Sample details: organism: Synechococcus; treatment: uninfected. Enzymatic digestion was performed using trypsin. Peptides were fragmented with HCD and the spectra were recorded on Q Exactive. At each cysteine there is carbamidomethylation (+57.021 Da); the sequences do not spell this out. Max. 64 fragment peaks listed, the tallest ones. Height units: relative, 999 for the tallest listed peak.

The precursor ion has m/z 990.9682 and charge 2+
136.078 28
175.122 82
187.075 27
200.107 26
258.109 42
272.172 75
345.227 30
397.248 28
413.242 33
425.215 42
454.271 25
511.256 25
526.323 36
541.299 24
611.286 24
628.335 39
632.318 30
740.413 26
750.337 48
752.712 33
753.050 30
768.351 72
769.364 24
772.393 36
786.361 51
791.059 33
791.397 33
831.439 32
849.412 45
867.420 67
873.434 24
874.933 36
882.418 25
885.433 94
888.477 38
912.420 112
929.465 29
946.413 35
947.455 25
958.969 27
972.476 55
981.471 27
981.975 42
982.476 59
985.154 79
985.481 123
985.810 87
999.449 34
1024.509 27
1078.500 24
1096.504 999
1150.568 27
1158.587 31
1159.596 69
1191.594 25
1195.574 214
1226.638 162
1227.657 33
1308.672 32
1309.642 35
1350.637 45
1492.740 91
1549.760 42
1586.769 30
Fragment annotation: 136.078 Y immonium | 175.122 y1 | 187.075 b2 | 258.109 b3 | 425.215 y3 | 611.286 y5 | 768.351 b9-H2O | 786.361 b9 | 867.420 b10-H2O | 885.433 b10 | 912.420 y8 | 981.975 p-H2O++ | 982.476 b11 | 999.449 y9 | 1078.500 y10-H2O | 1096.504 y10 | 1195.574 y11 | 1308.672 y12 | 1492.740 y14 | 1549.760 y15
Proposed sequence: DAASSGPSLVPSPGFADYSR - 99%
Chemical formula: C86H129N23O31; Monoisotopic mass: 1979.9225 Da; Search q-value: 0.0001; Order taken from the database: D1-A2, P7-S8, P13-F15, A16-D17, Y18-S19